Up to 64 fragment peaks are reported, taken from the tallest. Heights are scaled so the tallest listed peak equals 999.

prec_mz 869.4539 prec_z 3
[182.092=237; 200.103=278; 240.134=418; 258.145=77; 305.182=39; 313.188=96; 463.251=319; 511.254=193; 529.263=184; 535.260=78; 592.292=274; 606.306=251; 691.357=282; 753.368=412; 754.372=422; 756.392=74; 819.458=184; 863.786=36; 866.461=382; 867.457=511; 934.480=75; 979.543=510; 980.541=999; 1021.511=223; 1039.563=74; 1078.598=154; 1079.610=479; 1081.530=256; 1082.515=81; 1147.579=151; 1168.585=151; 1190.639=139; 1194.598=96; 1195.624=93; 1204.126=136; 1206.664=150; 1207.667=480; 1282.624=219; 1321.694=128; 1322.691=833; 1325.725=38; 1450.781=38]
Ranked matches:
* QAITDGLRENILNFSDKVEGTSAK 0.99
Error: +2.0 ppm
Backbone bonds with an ion: 12 of 23
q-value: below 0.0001
Protein: Hypersensitive-induced response protein 4 (HIR4, Q9FHM7)
Residues the ladder does not order: Q1-A2, T4-D5, G6-L12, G20-T21, S22-K24
Ions assigned: y5 463.25, y7 691.36, b2 200.10, y6 592.29, b10-NH3 1081.53, b2-H2O 182.09, y10 1021.51, y12 1282.62, y10(2+) 511.25, b5 529.26, y8 819.46, y11 1168.59, y21(2+) 1147.58, y22(2+) 1204.13, b11-NH3 1194.60, b3 313.19, y22-NH3(2+) 1195.62, y9 934.48, y19(2+) 1039.56, y3 305.18, precursor-NH3(3+) 863.79
Probably mixed in: GVEKDQVLLFAAMASR/2 at m/z 867.97, with y6 606.31, y7 753.37, b7 756.39, y8 866.46, y9 979.54, y11 1206.66, y12 1321.69

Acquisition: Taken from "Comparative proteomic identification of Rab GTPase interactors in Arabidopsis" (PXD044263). Sample: Arabidopsis thaliana. Conditions of this sample: strain: Col-0; material: roots; treatment: naphthyl acetic acid; dose: 5 µM; time: 3 days after treatment (17 days growth); medium: 0.3x Murashige and Skoog, 1% sucrose, liquid; extract: anti-GFP co-immunoprecipitation of crosslinked microsomes. The protease here was trypsin. The mass spectrometer was Q Exactive.